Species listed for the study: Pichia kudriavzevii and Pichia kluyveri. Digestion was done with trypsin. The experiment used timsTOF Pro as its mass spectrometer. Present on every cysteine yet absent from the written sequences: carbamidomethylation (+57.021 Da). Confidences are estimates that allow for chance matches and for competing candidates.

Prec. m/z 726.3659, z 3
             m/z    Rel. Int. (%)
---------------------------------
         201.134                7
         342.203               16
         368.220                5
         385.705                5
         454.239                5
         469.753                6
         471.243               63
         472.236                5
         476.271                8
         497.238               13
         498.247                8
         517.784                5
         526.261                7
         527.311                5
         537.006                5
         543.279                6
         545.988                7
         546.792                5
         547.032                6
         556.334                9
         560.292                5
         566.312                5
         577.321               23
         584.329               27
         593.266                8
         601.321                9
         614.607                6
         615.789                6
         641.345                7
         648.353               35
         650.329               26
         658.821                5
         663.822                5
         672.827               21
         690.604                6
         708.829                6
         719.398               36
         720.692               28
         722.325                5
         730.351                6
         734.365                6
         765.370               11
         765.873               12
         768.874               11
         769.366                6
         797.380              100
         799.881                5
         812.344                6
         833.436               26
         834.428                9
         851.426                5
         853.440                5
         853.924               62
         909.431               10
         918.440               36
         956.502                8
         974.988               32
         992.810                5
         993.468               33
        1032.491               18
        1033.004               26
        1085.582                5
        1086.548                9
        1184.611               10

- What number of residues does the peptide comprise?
  A total of 20 residues.

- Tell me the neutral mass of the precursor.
  2176.076 Da, i.e. (m/z − 1.00728) × 3.

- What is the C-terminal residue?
  K (lysine).

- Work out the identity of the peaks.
  476.271  y_4
577.321  y_5
648.353  y_6
719.398  y_7
833.436  y_8
993.468  y_9
497.238  y_9^2
768.874  y_14^2
797.380  y_15^2
853.924  y_16^2
918.440  y_17^2
974.988  y_18^2
650.329  y_18^3
1032.491  y_19^2
342.203  b_3
471.243  b_4
584.329  b_5
641.345  b_6
543.279  b_10^2
1184.611  b_11
672.827  b_12^2
765.370  b_14^2
560.292  y_5-17
909.431  y_17-18^2
566.312  b_5-18
663.822  b_12-18^2
556.334  a_5
720.692  prec-17^3
765.873  b_14^2 iso1

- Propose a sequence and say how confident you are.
  #1 IDLEIGNKDSVCNAATDITK (confidence 99%)